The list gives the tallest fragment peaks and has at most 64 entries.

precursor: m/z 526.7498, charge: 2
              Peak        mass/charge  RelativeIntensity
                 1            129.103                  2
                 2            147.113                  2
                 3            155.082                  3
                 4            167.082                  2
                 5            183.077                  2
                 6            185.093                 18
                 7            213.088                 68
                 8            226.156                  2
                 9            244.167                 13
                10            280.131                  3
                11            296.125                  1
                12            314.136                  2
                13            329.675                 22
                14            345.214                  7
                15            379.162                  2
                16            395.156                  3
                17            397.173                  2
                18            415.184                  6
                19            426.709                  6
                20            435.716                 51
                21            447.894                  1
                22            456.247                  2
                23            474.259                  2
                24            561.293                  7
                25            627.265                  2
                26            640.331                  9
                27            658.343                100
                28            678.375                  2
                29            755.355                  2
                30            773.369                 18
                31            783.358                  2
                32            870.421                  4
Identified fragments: y1 +K (147.113), y2 +P (244.167), y3 +T (345.214), y4 +E (474.259), y5 +S (561.293), y6 +P (658.343), y6^2 (329.675), y7 +D (773.369), y8 +P (870.421), y8^2 (435.716), b2 +(-17.03)-QA (183.077), b3 +P (280.131), b4 +D (395.156), y1-H2O (129.103), y2-H2O (226.156), y4-H2O (456.247), y6-H2O (640.331), y7-H2O (755.355), y8-H2O^2 (426.709), a2 (155.082), int(PS-H2O) (167.082), int(PS) (185.093), int(PD) (213.088), int(PSE-H2O) (296.125), int(PSE) (314.136), int(PDPS) (397.173), int(PSET) (415.184), int(PDPSET) (627.265)
Putative peptide: (-17.03)-QAPDPSETPK
Reliability: firm
Alternatives: none in contention
PTMs: cyclisation to pyroglutamate on the N-terminus
Calculated mass: 1051.4822 Da
Error: +2.7 ppm
Intensity explained: 98%
Backbone bonds with an ion: 8 of 9
Organism: Homo sapiens
Neutral mass: 1051.485 Da
Stretches of unproven order: Q1-A2

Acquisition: Source species: Homo sapiens. MS2 fragmentation method: HCD.